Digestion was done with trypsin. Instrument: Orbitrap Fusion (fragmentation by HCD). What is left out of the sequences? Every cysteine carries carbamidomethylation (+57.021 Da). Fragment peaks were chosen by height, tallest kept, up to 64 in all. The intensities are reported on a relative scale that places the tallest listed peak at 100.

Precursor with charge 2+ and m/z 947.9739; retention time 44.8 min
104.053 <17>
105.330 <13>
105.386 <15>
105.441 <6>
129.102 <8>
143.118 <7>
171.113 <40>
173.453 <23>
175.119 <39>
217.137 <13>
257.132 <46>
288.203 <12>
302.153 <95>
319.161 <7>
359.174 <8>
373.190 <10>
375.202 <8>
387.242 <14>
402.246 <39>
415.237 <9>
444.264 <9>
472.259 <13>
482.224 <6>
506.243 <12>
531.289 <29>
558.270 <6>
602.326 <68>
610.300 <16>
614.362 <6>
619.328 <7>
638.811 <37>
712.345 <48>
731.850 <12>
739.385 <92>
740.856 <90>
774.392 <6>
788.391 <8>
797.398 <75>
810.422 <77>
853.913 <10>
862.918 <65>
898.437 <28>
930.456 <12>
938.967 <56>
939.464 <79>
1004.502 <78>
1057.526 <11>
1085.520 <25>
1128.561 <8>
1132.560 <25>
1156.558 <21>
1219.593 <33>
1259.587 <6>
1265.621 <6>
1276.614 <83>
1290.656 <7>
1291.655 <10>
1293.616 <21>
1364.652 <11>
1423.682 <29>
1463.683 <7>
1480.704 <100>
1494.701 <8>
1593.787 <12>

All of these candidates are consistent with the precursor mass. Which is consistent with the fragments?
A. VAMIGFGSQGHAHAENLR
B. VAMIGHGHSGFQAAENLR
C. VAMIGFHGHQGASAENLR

Option A, VAMIGFGSQGHAHAENLR. The matched b and y ions number 30 for A, 19 for B and 22 for C.

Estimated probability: 0.99
Fragment assignments: 1480.70 (y14), 302.15 (b3), 739.39 (y6), 740.86 (y14++), 1276.61 (y12), 939.46 (parent-NH3++), 1004.50 (y9), 810.42 (y7), 797.40 (y15++), 602.33 (y5), 862.92 (y16++), 938.97 (parent-H2O++), 712.35 (y13++), 171.11 (b2), 402.25 (y3), 175.12 (y1), 638.81 (y12++), 1219.59 (y11), 1423.68 (y13), 531.29 (y4), 898.44 (y17++), 1085.52 (b11), 1132.56 (y10), 1156.56 (b12), 1293.62 (b13), 104.05 (imm. M), 610.30 (y11++), 387.24 (a4), 472.26 (b5), 930.46 (b10-H2O), 288.20 (y2), 1593.79 (y15), 731.85 (y14-H2O++), 1364.65 (b14), 1057.53 (a11), 853.91 (y16-H2O++), 373.19 (int AMIG), 444.26 (a5), 415.24 (b4), 375.20 (int IGFG), 788.39 (y15-H2O++), 1128.56 (a12), 1463.68 (y14-NH3), 619.33 (b6), 143.12 (a2), 1265.62 (a13), 558.27 (y10-NH3++), 1259.59 (y12-NH3)